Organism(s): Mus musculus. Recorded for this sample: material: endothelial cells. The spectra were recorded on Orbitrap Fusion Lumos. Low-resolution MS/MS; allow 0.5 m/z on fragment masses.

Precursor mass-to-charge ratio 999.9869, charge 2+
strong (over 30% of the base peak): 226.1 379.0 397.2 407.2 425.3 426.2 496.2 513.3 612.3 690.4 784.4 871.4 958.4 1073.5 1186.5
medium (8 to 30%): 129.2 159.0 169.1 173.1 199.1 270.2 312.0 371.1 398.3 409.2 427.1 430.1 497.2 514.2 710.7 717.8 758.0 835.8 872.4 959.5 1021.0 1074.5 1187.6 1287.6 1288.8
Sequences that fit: {"[Gln->pyro-Glu]-QISLASETLDSSGDVSPGPR": "firm, 99%"}
Mods: cyclisation to pyroglutamate on the N-terminus
Calculated monoisotopic mass: 1997.9542 Da
Intensity explained: 68%
Bonds covered: 12 of 19
Protein match: Rho guanine nucleotide exchange factor 40 (Arhgef40, Q3UPH7)
Position in protein: 1457-1476
Measured neutral mass: 1997.959 Da
Stretches of unproven order: Q1-S3, S6-E7, G13-D14, P17-R20
Fragment annotation:
b3: 312.0
a4: 397.2
b4-H2O: 407.2
y4-NH3: 409.2
b4: 425.3
y4: 426.2
y4 13C: 427.1
b5: 496.2
b5 13C: 497.2
y5: 513.3
y5 13C: 514.2
y6: 612.3
y8: 784.4
y9: 871.4
y9 13C: 872.4
y10: 958.4
y10 13C: 959.5
y11: 1073.5
y11 13C: 1074.5
y12: 1186.5
y12 13C: 1187.6
y13: 1287.6
y13 13C: 1288.8